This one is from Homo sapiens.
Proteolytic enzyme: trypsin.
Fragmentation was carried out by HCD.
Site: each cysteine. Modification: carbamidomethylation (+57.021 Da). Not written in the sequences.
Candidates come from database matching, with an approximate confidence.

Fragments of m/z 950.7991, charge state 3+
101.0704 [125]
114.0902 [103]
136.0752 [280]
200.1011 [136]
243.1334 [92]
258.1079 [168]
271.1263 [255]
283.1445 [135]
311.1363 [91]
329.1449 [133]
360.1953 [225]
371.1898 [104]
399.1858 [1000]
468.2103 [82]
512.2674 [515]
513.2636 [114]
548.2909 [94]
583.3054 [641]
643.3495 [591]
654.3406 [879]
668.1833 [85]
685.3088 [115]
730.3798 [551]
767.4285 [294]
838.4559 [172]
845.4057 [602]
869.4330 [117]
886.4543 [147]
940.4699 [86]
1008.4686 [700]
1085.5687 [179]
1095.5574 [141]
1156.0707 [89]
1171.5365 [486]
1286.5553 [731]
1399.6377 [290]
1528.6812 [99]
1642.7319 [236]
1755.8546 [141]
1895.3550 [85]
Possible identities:
  [Acetyl]-VEQIAAIAQELNELDYYDSPSVNAR: 99%
Modifications: acetylation on the N-terminus | Chemical formula: C124H192N32O45 | Monoisotopic mass: 2849.3719 Da | Precursor error: +1.2 ppm | Intensity explained: 86% | Protein: Alpha-actinin-1 (ACTN1, P12814) | Residues the ladder does not order: V1-E2, Q9-E10, P20-V22, N23-R25
Marked peaks: 360.1953 y3 | 643.3495 y6 | 730.3798 y7 | 845.4057 y8 | 1008.4686 y9 | 1171.5365 y10 | 1286.5553 y11 | 1399.6377 y12 | 1528.6812 y13 | 1642.7319 y14 | 271.1263 b2 | 399.1858 b3 | 512.2674 b4 | 583.3054 b5 | 654.3406 b6 | 767.4285 b7 | 838.4559 b8 | 1095.5574 b10 | 114.0902 a1 | 243.1334 a2 | 371.1898 a3 | 200.1011 internal AQ | 258.1079 internal EQ | 329.1449 internal AQE | 101.0704 immonium Q | 136.0752 immonium Y